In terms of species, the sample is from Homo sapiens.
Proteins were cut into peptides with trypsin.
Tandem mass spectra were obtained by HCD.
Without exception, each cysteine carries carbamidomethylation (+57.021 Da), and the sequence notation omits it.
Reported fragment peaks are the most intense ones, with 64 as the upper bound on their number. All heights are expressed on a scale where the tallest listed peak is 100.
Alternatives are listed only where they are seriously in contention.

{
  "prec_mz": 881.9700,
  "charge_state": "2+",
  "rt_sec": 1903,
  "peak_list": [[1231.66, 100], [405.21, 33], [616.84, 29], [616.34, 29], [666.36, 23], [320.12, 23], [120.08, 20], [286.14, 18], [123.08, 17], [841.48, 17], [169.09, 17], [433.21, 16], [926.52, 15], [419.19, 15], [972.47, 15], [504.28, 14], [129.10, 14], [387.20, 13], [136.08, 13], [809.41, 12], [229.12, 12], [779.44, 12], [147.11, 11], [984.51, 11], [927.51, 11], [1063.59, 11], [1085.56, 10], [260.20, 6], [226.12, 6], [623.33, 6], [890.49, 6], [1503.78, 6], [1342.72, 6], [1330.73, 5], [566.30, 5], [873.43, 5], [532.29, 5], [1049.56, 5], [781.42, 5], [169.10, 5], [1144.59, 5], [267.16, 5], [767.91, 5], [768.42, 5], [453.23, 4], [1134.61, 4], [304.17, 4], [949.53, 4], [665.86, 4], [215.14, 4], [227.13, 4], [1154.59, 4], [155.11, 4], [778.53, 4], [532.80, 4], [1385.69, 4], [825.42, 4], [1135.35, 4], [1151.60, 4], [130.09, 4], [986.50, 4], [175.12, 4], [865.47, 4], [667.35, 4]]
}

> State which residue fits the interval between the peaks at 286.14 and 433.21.
Gap: 147.07 | Match: phenylalanine (F) | Residue mass: 147.07

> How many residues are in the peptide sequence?
The peptide has 15 residues.

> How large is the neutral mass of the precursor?
1761.925 Da, the result of (m/z minus 1.00728) times 2.

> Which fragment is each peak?
m/z 147.11: y(1) +K
m/z 260.20: y(2) +L
m/z 666.36: y(5) +GWY
m/z 779.44: y(6) +L
m/z 926.52: y(7) +F
m/z 1063.59: y(8) +H
m/z 1134.61: y(9) +A
m/z 1231.66: y(10) +P
m/z 616.34: y(10)(2+)
m/z 1330.73: y(11) +V
m/z 665.86: y(11)(2+)
m/z 767.91: y(13)(2+) +GF
m/z 825.42: y(14)(2+) +D
m/z 229.12: b(2) +LD
m/z 286.14: b(3) +G
m/z 433.21: b(4) +F
m/z 532.29: b(5) +V
m/z 984.51: b(9)
m/z 1154.59: b(11) +LG
m/z 129.10: y(1)-H2O
m/z 130.09: y(1)-NH3
m/z 405.21: a(4)
m/z 504.28: a(5)
m/z 169.10: internal-PA
m/z 304.17: internal-GFV
m/z 320.12: internal-DGF
m/z 419.19: internal-DGFV
m/z 453.23: internal-PAHF
m/z 566.30: internal-PAHFL
m/z 623.33: internal-PAHFLG
m/z 120.08: immonium F
m/z 136.08: immonium Y
m/z 616.84: y(10)(2+)+i

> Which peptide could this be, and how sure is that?
LDGFVPAHFLGWYLK (almost certain, 99%)